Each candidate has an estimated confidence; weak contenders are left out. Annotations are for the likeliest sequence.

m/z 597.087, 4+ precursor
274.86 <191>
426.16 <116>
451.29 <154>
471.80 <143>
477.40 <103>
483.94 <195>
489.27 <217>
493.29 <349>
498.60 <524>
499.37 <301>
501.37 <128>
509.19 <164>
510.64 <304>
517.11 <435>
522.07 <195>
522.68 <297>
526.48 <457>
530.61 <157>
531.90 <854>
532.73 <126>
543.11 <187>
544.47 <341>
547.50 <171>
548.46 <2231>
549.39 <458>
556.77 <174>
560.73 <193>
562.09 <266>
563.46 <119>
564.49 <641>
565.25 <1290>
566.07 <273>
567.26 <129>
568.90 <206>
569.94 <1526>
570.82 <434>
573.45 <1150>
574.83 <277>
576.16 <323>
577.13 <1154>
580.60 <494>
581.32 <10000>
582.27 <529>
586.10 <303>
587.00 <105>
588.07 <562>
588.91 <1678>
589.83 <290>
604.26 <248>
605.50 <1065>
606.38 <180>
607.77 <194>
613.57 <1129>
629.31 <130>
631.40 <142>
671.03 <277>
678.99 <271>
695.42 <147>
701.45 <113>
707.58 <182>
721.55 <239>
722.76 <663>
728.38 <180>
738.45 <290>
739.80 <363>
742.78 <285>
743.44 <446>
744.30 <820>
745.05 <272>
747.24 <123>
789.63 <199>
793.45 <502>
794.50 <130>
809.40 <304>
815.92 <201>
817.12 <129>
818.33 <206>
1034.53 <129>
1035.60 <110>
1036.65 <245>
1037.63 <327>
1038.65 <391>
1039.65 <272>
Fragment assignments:
- y2, 548.46
- y4, 809.40
- y7(2+), 588.91
- b5(2+), 605.50
- b6(2+), 671.03
- b10(3+), 613.57
- y2 isotope, 549.39
Best hit: [+304.2071]-LK[+304.2071]M[+15.9949]PDMHVNM[+15.9949]PK[+304.2071]
Chance of being right: 0.80
Runners-up: [+304.2071]-LK[+304.2071]M[+15.9949]PDM[+15.9949]HVNMPK[+304.2071], probability 0.20
The site of the modification is ambiguous.
Protein match: Neuroblast differentiation-associated protein AHNAK (AHNAK, Q09666); Location: 3281-3292; Precursor neutral mass: 2384.319 Da

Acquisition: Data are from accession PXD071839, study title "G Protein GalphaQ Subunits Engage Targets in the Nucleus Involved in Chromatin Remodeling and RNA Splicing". Organism of origin: Homo sapiens. Conditions of this sample: strain: HEK293A; material: cells; extract: streptavidin pulldown of biotinylated proteins; multiplexed conditions: Galphaq(Q209L)-TurboID, Galphaq(wild type)-TurboID, TurboID-CaaX control. Proteolysis: trypsin. Instrument: Orbitrap Fusion (fragmentation by CID). Low-resolution MS/MS; allow 0.5 m/z on fragment masses.